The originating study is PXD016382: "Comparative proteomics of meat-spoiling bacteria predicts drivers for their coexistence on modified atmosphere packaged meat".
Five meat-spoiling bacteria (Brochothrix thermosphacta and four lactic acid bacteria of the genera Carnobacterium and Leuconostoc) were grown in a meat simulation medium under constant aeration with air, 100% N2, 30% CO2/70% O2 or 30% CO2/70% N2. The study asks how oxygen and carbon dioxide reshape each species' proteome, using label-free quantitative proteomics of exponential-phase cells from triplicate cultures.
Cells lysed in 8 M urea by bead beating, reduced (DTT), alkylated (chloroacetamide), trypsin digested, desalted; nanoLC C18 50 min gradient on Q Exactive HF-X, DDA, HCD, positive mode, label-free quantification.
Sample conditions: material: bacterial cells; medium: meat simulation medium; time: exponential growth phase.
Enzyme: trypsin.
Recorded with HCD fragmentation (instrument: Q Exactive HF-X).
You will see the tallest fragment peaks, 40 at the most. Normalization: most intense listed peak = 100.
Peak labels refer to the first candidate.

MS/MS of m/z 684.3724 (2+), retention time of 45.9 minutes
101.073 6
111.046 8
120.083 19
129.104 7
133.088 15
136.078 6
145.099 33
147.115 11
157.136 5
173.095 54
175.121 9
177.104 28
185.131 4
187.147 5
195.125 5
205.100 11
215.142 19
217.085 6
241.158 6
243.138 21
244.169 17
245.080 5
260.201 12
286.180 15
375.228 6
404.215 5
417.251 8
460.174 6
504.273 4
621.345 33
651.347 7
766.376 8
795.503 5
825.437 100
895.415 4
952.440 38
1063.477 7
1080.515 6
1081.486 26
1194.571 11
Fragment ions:
147.115 → y1 +K
244.169 → y2 +P
217.085 → b2 +SE
460.174 → b4 +QD
Best candidate: SEQDIHISLTPK, 45%
Measured neutral mass: 1366.730 Da